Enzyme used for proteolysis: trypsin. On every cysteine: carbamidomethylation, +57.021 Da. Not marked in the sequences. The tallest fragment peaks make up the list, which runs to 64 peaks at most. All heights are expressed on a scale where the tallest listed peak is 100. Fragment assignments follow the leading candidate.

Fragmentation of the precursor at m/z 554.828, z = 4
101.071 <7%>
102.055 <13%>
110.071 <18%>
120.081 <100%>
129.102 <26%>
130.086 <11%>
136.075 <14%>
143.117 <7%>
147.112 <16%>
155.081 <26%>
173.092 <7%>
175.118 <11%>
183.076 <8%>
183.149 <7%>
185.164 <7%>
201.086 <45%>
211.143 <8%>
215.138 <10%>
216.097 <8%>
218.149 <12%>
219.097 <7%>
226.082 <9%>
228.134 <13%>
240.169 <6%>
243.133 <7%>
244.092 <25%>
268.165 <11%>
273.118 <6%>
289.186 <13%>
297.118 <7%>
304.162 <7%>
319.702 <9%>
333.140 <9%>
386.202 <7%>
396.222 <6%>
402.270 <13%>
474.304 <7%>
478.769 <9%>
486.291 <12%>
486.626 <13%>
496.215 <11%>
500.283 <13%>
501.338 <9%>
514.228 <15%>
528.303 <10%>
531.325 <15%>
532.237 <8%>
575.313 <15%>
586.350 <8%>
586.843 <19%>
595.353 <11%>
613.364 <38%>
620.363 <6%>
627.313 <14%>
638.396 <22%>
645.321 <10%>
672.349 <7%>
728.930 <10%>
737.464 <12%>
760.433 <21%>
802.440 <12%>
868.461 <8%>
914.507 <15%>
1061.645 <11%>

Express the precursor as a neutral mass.
2215.283 Da, obtained as 4 × (m/z − 1.00728).

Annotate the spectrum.
y1 +K 147.112, y2 +A 218.149, y3 +A 289.186, y4 +I 402.270, y5 +V 501.338, y6 +H 638.396, y6^2 319.702, y7 +V 737.464, y9^2 +PL 474.304, y11 +GG 1061.645, y11^2 531.325, y12^2 +Q 595.353, y15^2 +PGL 728.930, y15^3 486.291, b5 500.283, b6 +I 613.364, b7 +F 760.433, b9 +PG 914.507, y1-H2O 129.102, y1-NH3 130.086, y12-NH3^2 586.843, b2-NH3 211.143, internal PG 155.081, internal PGL 268.165, internal NSA 273.118, internal NSAI 386.202, internal PGLQ 396.222, immonium Q 101.071, immonium H 110.071, immonium F 120.081, y15^3+i 486.626

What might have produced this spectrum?
KVNSAIFPGLQGGPLVHVIAAK
Match confidence: near certain

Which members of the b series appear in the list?
b5, b6, b7 and b9.

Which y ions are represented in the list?
y1, y2, y3, y4, y5, y6, y7, y9, y11, y12 and y15.

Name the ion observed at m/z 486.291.
The ion y15^3 accounts for m/z 486.291: the last 15 residues (PGLQGGPLVHVIAAK), charge 3+.

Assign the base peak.
That's immonium F at m/z 120.081, in other words the immonium ion of phenylalanine.